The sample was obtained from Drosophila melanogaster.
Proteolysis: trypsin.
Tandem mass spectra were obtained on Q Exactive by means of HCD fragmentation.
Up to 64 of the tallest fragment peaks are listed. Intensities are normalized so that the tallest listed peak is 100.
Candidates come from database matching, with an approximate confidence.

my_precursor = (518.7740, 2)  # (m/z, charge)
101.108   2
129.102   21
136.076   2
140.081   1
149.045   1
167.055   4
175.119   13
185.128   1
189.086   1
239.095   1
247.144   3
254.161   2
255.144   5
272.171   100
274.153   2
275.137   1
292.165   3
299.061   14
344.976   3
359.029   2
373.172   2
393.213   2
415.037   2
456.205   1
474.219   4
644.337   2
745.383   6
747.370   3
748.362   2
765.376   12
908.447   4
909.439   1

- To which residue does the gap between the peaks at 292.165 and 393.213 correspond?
  The spacing of 101.048 matches threonine (T), whose residue mass is 101.048.

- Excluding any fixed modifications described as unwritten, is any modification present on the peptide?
  None to report.

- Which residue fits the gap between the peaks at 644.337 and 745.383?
  A residue mass of 101.048, that of threonine (T), matches the observed gap of 101.046.

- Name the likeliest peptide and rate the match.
  KYTSGLDPR [0.99]

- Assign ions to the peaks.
  272.171 -> y2 | 175.119 -> y1 | 765.376 -> b7 | 745.383 -> y7 | 255.144 -> y2-17 | 908.447 -> y8 | 292.165 -> b2 | 747.370 -> b7-18 | 136.076 -> immonium Y | 254.161 -> y2-18 | 373.172 -> int. SGLD | 644.337 -> y6 | 101.108 -> a1 | 393.213 -> b3 | 274.153 -> b2-18 | 189.086 -> int. TS | 275.137 -> b2-17

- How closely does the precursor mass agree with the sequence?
  The calculated m/z comes out at 518.7747, for an error of -1.4 ppm.